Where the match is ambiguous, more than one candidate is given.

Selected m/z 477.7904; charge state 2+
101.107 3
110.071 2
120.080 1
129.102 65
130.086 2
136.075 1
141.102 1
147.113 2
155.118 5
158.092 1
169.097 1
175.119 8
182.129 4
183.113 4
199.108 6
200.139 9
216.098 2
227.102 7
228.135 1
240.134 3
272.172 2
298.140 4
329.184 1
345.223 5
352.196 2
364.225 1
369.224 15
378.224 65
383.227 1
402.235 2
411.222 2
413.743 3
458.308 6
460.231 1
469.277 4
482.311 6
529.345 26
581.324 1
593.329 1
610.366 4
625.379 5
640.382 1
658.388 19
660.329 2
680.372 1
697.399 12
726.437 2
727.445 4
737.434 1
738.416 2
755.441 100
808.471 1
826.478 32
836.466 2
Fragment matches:
ion	m/z
a1	101.107
internal AP-CO	141.102
y1-NH3	158.092
internal AP	169.097
y1	175.119
b2-H2O	182.129
b2-NH3	183.113
internal PE-CO	199.108
b2	200.139
internal PE	227.102
b5-H2O++	240.134
internal APE	298.140
y3	345.223
y7++	378.224
internal PEAL	411.222
y8++	413.743
y4	458.308
precursor-NH3++	469.277
y5	529.345
b6-NH3	593.329
y6-H2O	640.382
y6	658.388
y7-H2O	737.434
y7-NH3	738.416
y7	755.441
y8-H2O	808.471
y8	826.478
Putative peptide: KAPEALGLR
P(correct): 0.99
Mods: none | Calculated mass: 953.5658 Da | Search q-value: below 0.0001 | Protein match: Hydroxymethylbilane synthase (Amuc_0090, B2ULP1) | Residues: 295-303 | Organism: Akkermansia muciniphila | Precursor neutral mass: 953.566 Da

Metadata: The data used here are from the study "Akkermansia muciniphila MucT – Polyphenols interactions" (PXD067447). Species of origin: Akkermansia muciniphila ATCC BAA-835. Experimental condition: strain: MucT (ATCC BAA-835); material: cells; medium: basal medium; treatment: vehicle control; time: 21 h. Digest: trypsin. Spectra from Orbitrap Exploris 480, fragmentation method HCD.